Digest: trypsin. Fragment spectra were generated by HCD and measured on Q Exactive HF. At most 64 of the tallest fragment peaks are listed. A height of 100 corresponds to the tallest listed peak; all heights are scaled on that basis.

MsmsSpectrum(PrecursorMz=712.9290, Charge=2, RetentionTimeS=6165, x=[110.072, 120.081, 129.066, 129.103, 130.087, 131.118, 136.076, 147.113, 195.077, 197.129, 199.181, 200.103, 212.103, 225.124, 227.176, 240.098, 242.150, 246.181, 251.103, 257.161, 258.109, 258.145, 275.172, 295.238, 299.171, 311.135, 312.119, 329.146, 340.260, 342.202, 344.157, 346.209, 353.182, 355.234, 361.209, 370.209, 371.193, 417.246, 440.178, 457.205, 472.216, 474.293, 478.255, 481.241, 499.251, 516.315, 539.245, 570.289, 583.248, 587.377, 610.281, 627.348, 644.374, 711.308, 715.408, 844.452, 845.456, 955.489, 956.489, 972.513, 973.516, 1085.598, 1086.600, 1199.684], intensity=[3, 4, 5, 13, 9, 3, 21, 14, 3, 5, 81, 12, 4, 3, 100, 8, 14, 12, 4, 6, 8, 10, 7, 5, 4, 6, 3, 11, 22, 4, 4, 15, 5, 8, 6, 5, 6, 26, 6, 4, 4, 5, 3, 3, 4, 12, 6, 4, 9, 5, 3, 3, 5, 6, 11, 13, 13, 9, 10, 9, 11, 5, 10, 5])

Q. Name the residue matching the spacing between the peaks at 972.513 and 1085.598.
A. Observed difference: 113.085. Matching residue: leucine or isoleucine (L/I). Residue mass: 113.084.

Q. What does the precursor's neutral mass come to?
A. Result 1423.843 Da; calc: (m/z − 1.00728) × 2.

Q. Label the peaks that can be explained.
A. y1-H2O = 129.103, y1-NH3 = 130.087, y1 = 147.113, a2 = 199.181, internal AQ = 200.103, b2 = 227.176, internal QE-H2O = 240.098, internal LQ = 242.150, y2-H2O = 257.161, internal QE = 258.109, y2-NH3 = 258.145, y2 = 275.172, internal AQV = 299.171, internal QEA-H2O = 311.135, internal QEA = 329.146, b3 = 340.260, y3 = 346.209, internal LQE-H2O = 353.182, internal LLQ = 355.234, internal AQVA = 370.209, internal LQE = 371.193, y4 = 417.246, internal QEAQ = 457.205, y5 = 516.315, y6-NH3 = 627.348, y6 = 644.374, y7 = 715.408, y8 = 844.452, y8 13C = 845.456, y9-NH3 = 955.489, y9-NH3 13C = 956.489, y9 = 972.513, y10 = 1085.598

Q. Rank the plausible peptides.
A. LLLLQEAQVAAQK
Probability correct: 0.99
Next best: n/a

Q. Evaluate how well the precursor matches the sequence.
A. Theory gives m/z 712.9272; the error is then +2.5 ppm.

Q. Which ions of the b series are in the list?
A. b2 and b3.

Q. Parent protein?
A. Ciliary rootlet coiled-coil protein 2 (Crocc2, F6XLV1), residues 1137 to 1149.